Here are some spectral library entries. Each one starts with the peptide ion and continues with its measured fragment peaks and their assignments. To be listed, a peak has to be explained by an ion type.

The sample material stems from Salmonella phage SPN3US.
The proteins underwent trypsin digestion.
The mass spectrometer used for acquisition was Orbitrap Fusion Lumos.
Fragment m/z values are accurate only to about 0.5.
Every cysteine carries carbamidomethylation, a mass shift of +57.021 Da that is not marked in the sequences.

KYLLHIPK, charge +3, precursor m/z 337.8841
655.45:10.65% "b5+"
607.42:9.90% "y5+"
518.34:11.46% "b4+"
357.31:13.48% "y3+"
304.13:15.19% "y5++"
292.21:14.62% "b2+"
274.13:10.93% "b2-H2O+"
264.23:8.62% "a2+"
244.15:72.61% "y2+"
147.10:33.40% "y1+"
136.18:94.34% "immonium Y"
129.10:65.19% "y1-H2O+"
110.13:100.00% "immonium H"
Est. probability: 0.99

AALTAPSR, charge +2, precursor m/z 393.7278
715.33:4.09% "y7+"
645.25:2.55% "y6+ M+1"
644.34:34.50% "y6+"
626.34:7.46% "y6-H2O+"
532.23:6.00% "y5+ M+1"
531.26:100.00% "y5+"
513.27:4.38% "y5-H2O+"
431.24:2.70% "y4+ M+1"
430.21:53.22% "y4+"
413.20:4.42% "y4-NH3+"
412.29:2.01% "y4-H2O+"
359.22:38.09% "y3+"
357.17:2.89% "b4+"
342.20:21.42% "y3-NH3+"
339.22:4.51% "b4-H2O+"
262.16:2.23% "y2+"
256.20:4.79% "b3+"
175.13:17.30% "y1+"
157.08:8.66% "y1-H2O+"
143.10:22.89% "b2+"
115.16:23.19% "a2+"
Est. probability: 0.99

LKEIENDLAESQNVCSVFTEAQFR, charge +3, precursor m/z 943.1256
1245.45:30.91% "y10+ M+1"
1244.48:57.57% "y10+"
1085.41:25.49% "y9+ M+1"
1084.42:39.92% "y9+"
997.33:22.60% "y8+"
899.40:73.05% "y7+ M+1"
898.32:100.00% "y7+"
842.32:28.39% "b7+"
752.38:22.95% "y6+ M+1"
751.35:71.88% "y6+"
650.27:42.48% "y5+"
613.34:28.08% "b5+"
521.28:45.63% "y4+"
371.28:33.03% "b3+"
322.27:27.10% "y2+"
243.05:40.43% "b4++"
242.15:28.74% "b2+"
186.06:30.03% "b3++"
175.13:77.83% "y1+"
120.14:35.77% "immonium F"
Est. probability: 0.99

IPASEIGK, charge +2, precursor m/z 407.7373
702.39:4.64% "y7+ M+1"
701.40:42.80% "y7+"
683.41:3.06% "y7-H2O+"
668.40:2.71% "b7+"
605.40:3.07% "y6+ M+1"
604.32:52.73% "y6+"
586.42:2.84% "y6-H2O+"
533.34:34.03% "y5+"
498.23:8.46% "b5+"
446.33:4.51% "y4+"
351.25:100.00% "y7++ or b4-H2O+"
317.23:16.69% "y3+"
211.19:4.06% "b2+"
204.22:16.99% "y2+"
183.20:9.12% "a2+"
147.10:13.15% "y1+"
129.09:17.44% "y1-H2O+"
Est. probability: 0.99

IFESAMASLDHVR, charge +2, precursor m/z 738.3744
1086.46:43.81% "y10+"
999.35:66.51% "y9+"
928.42:53.19% "y8+"
797.36:65.65% "y7+"
729.40:45.20% "precursor-H2O++"
726.29:61.22% "y6+"
639.30:45.83% "y5+"
526.21:35.93% "y4+"
477.26:46.92% "b4+"
411.18:62.83% "y3+"
261.08:97.99% "b2+"
233.15:100.00% "a2+"
175.08:89.59% "y1+"
157.08:38.64% "y1-H2O+"
120.12:68.53% "immonium F"
110.08:88.61% "immonium H"
Est. probability: 0.99